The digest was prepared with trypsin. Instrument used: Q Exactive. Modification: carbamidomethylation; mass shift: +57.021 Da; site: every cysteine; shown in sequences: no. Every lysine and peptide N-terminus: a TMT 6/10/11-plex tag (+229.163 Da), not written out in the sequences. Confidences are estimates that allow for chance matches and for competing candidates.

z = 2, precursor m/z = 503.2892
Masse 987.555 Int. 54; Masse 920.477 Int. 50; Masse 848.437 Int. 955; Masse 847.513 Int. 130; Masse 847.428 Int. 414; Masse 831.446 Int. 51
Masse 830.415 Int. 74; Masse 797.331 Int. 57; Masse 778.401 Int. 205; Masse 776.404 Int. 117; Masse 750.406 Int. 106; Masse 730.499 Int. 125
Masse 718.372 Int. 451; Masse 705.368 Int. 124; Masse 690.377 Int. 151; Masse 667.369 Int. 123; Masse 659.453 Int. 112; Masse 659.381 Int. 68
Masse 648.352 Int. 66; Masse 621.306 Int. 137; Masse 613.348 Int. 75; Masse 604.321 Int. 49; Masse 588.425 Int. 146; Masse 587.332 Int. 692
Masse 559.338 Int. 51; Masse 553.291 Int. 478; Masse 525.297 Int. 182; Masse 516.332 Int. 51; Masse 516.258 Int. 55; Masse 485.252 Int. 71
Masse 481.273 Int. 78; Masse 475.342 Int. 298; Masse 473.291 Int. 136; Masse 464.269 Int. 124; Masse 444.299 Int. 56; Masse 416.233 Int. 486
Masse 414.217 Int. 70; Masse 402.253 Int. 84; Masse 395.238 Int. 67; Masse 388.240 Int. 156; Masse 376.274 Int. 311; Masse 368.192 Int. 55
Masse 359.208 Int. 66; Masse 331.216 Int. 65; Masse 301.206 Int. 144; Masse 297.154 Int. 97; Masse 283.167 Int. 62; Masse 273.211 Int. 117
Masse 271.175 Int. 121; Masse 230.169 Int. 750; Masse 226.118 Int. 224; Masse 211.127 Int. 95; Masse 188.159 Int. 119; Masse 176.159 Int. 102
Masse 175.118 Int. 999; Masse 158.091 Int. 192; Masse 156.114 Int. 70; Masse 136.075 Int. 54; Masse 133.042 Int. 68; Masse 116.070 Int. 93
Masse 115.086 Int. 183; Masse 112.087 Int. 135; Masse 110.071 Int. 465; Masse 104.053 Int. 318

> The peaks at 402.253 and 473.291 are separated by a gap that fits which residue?
That is a gap of 71.038, so it matches alanine (A) (residue mass 71.037).

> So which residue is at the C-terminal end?
Arginine (R).

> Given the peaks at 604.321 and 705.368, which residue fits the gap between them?
The gap equals 101.047 and corresponds to threonine (T), which has a residue mass of 101.048.

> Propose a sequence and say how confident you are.
ATANMLR
Match confidence: 99%

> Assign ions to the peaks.
- 104.053: immonium M
- 112.087: immonium R-NH3
- 158.091: y_1-NH3
- 175.118: y_1
- 230.169: intact tag
- 271.175: y_2-NH3
- 273.211: a_1
- 301.206: b_1
- 402.253: b_2
- 473.291: b_3
- 516.258: y_4-NH3
- 559.338: a_4
- 587.332: b_4
- 604.321: y_5
- 690.377: a_5
- 705.368: y_6
- 718.372: b_5

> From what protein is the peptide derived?
Large ribosomal subunit protein uL30 (NEMVEDRAFT_v1g245394, A7SHY5), residues 125 to 131.